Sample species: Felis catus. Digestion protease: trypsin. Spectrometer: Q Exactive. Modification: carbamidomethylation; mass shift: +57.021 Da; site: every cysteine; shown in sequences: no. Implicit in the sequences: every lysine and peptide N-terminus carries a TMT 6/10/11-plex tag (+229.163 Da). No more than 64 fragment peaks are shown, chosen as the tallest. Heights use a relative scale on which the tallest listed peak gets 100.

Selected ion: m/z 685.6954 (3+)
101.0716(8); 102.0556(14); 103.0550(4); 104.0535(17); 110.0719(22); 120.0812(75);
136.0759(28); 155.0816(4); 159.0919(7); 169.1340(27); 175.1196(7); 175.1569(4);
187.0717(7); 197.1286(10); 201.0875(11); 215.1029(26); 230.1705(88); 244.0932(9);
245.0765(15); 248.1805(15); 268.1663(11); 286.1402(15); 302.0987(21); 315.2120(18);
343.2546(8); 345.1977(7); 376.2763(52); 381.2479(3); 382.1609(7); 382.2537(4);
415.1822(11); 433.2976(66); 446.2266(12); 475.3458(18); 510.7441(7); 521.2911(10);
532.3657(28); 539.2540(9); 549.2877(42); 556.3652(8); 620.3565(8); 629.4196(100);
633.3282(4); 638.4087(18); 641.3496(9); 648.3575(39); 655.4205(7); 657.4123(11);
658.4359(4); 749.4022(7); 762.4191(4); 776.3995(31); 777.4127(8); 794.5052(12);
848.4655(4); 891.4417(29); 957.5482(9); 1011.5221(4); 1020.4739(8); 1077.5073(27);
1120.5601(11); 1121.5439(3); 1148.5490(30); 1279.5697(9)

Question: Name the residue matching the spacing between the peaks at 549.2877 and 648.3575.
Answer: That is a gap of 99.0698, so it matches valine (V) (residue mass 99.0684).

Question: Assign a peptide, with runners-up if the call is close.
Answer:
1) DGFVQDEGAMFPVGK (very strong)

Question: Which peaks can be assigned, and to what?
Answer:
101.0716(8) Imm-Q; 102.0556(14) Imm-E; 103.0550(4) ?; 104.0535(17) Imm-M; 110.0719(22) ?; 120.0812(75) Imm-F;
136.0759(28) ?; 155.0816(4) ?; 159.0919(7) ?; 169.1340(27) PV-CO internal; 175.1196(7) ?; 175.1569(4) ?;
187.0717(7) EG internal; 197.1286(10) PV internal; 201.0875(11) ?; 215.1029(26) ?; 230.1705(88) tag ion; 244.0932(9) QD internal;
245.0765(15) DE internal; 248.1805(15) ?; 268.1663(11) ?; 286.1402(15) ?; 302.0987(21) DEG internal; 315.2120(18) y4^2;
343.2546(8) ?; 345.1977(7) b1; 376.2763(52) y1; 381.2479(3) ?; 382.1609(7) ?; 382.2537(4) ?;
415.1822(11) ?; 433.2976(66) y2; 446.2266(12) ?; 475.3458(18) ?; 510.7441(7) ?; 521.2911(10) a3;
532.3657(28) y3; 539.2540(9) ?; 549.2877(42) b3; 556.3652(8) ?; 620.3565(8) ?; 629.4196(100) y4;
633.3282(4) ?; 638.4087(18) ?; 641.3496(9) ?; 648.3575(39) b4; 655.4205(7) ?; 657.4123(11) ?;
658.4359(4) ?; 749.4022(7) ?; 762.4191(4) ?; 776.3995(31) ?; 777.4127(8) ?; 794.5052(12) ?;
848.4655(4) ?; 891.4417(29) b6; 957.5482(9) ?; 1011.5221(4) ?; 1020.4739(8) ?; 1077.5073(27) b8;
1120.5601(11) ?; 1121.5439(3) ?; 1148.5490(30) b9; 1279.5697(9) ?

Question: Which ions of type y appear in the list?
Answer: y1, y2, y3 and y4.